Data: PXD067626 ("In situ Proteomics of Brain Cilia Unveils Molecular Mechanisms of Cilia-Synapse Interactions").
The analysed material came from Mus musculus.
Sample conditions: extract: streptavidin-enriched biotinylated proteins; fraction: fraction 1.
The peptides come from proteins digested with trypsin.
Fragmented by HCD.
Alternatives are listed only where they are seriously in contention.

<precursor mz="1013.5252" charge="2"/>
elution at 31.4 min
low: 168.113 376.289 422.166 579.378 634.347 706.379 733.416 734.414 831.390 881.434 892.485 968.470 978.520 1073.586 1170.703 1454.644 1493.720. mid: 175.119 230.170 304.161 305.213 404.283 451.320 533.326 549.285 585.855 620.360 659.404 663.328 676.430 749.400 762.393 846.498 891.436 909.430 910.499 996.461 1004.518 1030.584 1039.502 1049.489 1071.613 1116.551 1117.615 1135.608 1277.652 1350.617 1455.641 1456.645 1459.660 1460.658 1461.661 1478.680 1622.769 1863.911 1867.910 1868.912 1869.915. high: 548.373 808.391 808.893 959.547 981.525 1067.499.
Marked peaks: 451.320 -> y1; 548.373 -> y2; 676.430 -> y3; 959.547 -> y6; 1030.584 -> y7; 1117.615 -> y8; 1277.652 -> y9; 1493.720 -> y11; 1622.769 -> y12; 404.283 -> b1; 533.326 -> b2; 620.360 -> b3; 749.400 -> b4; 909.430 -> b5; 996.461 -> b6; 1067.499 -> b7; 1350.617 -> b10; 1478.680 -> b11; 659.404 -> y3-NH3; 1049.489 -> b7-H2O; 1460.658 -> b11-H2O; 1461.661 -> b11-NH3; 376.289 -> a1; 881.434 -> a5; 968.470 -> a6; 1039.502 -> a7; 1004.518 -> p-H2O^2; 305.213 -> cleaved tag
Leading candidate: [TMTpro]-VESEC[Carbamidomethyl]SAPGEQPK[TMTpro]
Match confidence: 0.99
Explained intensity: 48%
Cleavages seen: 10 of 12
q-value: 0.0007
Precursor neutral mass: 2025.036 Da